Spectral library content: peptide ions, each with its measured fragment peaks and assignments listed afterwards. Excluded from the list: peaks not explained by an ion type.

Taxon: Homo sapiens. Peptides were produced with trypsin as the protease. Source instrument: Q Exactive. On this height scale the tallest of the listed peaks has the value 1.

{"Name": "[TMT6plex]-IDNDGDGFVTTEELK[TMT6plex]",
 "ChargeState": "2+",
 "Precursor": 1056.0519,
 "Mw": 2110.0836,
 "peaks": [[120.0803, 0.08, "immonium F"], [230.1695, 1.00, "whole tag"], [315.2584, 0.17, "a1"], [343.2546, 0.10, "b1"], [376.2751, 0.29, "y1"], [458.2799, 0.43, "b2"], [489.3583, 0.20, "y2"], [618.4012, 0.06, "y3"], [687.3486, 0.28, "b4"], [747.4450, 0.08, "y4"], [848.4917, 0.08, "y5"], [859.3976, 0.30, "b6"], [916.4208, 0.14, "b7"], [949.5377, 0.10, "y6"], [1035.4916, 0.13, "a8"], [1063.4858, 0.09, "b8"], [1162.5511, 0.10, "b9"], [1252.6997, 0.08, "y9"]]}
Estimated confidence: almost certain, 99%

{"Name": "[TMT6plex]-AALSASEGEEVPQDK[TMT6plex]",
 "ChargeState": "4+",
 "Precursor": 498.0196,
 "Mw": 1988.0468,
 "peaks": [[230.1697, 0.76, "whole tag"], [273.2116, 0.10, "a1"], [301.2066, 0.24, "b1"], [316.1134, 0.10, "int(EGE)"], [344.2484, 0.08, "a2"], [358.7095, 0.10, "y4^2"], [372.2437, 0.52, "b2"], [376.2749, 1.00, "y1"], [485.3273, 0.45, "b3"], [491.3018, 0.38, "y2"], [554.3489, 0.31, "b4-H2O"], [572.3597, 0.44, "b4"], [602.3335, 0.21, "y3-NH3"], [619.3602, 0.29, "y3"], [625.3876, 0.08, "b5-H2O"], [643.3953, 0.21, "b5"], [712.4164, 0.14, "b6-H2O"], [716.4125, 0.44, "y4"], [730.4288, 0.11, "b6"]]}
Estimated confidence: almost certain, 99%

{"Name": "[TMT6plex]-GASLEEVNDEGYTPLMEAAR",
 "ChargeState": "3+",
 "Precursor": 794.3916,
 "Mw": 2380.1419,
 "peaks": [[136.0754, 0.57, "immonium Y"], [158.0919, 0.23, "y1-NH3"], [175.1185, 0.54, "y1"], [183.1125, 0.07, "int(SL-H2O)"], [183.1488, 0.24, "int(PL-CO)"], [201.1227, 0.07, "int(SL)"], [211.1435, 0.19, "int(PL)"], [229.1286, 0.08, "y2-NH3"], [230.0761, 0.14, "int(ND)"], [230.1694, 0.58, "whole tag"], [241.0811, 0.09, "int(EE-H2O)"], [245.0758, 0.10, "int(DE)"], [259.0914, 0.07, "int(EE)"], [287.1906, 0.08, "b1"], [317.1913, 0.15, "y3"], [330.2345, 0.06, "a2"], [332.1251, 0.07, "int(MEA)"], [358.2277, 0.19, "b2"], [417.2642, 0.11, "a3"], [427.2494, 0.06, "b3-H2O"], [445.2595, 0.45, "b3"], [446.2348, 0.08, "y4"], [471.2270, 0.08, "int(PLME)"], [530.3484, 0.18, "a4"], [540.3330, 0.07, "b4-H2O"], [558.3441, 0.52, "b4"], [577.2742, 0.21, "y5"], [659.3903, 0.17, "a5"], [687.3850, 0.73, "b5"], [690.3609, 0.15, "y6"], [787.4105, 0.59, "y7"], [816.4272, 1.00, "b6"], [888.4557, 0.27, "y8"], [915.4952, 0.18, "b7"], [1108.5424, 0.25, "y10"], [1144.5621, 0.09, "b9"], [1237.5828, 0.07, "y11"], [1238.5870, 0.07, "y11 13C"]]}
Estimated confidence: almost certain, 99%

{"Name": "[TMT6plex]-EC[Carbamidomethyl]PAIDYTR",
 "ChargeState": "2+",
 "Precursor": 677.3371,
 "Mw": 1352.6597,
 "peaks": [[112.0864, 0.07, "immonium R-NH3"], [133.0428, 0.10, "immonium C(cam)"], [136.0755, 0.52, "immonium Y"], [141.1019, 0.08, "int(PA-CO)"], [158.0920, 0.24, "y1-NH3"], [169.0968, 0.20, "int(PA)"], [175.1186, 0.71, "y1"], [229.1180, 0.04, "int(ID)"], [230.1697, 0.76, "whole tag"], [237.1225, 0.08, "int(YT-CO)"], [251.1014, 0.10, "int(DY-CO)"], [259.1398, 0.23, "y2-NH3"], [265.1175, 0.08, "int(YT)"], [276.1661, 0.10, "y2"], [279.0965, 0.06, "int(DY)"], [282.1804, 0.06, "int(PAI)"], [329.1271, 0.32, "int(C[Carbamidomethyl]PA)"], [331.2169, 0.35, "a1"], [359.2119, 0.46, "b1"], [397.2079, 0.21, "int(PAID)"], [421.2188, 0.04, "y3-H2O"], [422.2029, 0.10, "y3-NH3"], [439.2289, 1.00, "y3"], [442.2122, 0.04, "int(C[Carbamidomethyl]PAI)"], [491.2473, 0.33, "a2"], [519.2426, 0.66, "b2"], [537.2279, 0.08, "y4-NH3"], [554.2551, 0.09, "y4"], [560.2718, 0.05, "int(PAIDY)"], [616.2936, 0.11, "b3"], [659.3364, 0.23, "a4"], [687.3315, 0.56, "b4"], [738.3774, 0.05, "y6"], [772.4203, 0.10, "a5"], [800.4156, 0.15, "b5"], [835.4285, 0.25, "y7"], [915.4419, 0.58, "b6"], [995.4568, 0.19, "y8"]]}
Estimated confidence: almost certain, 99%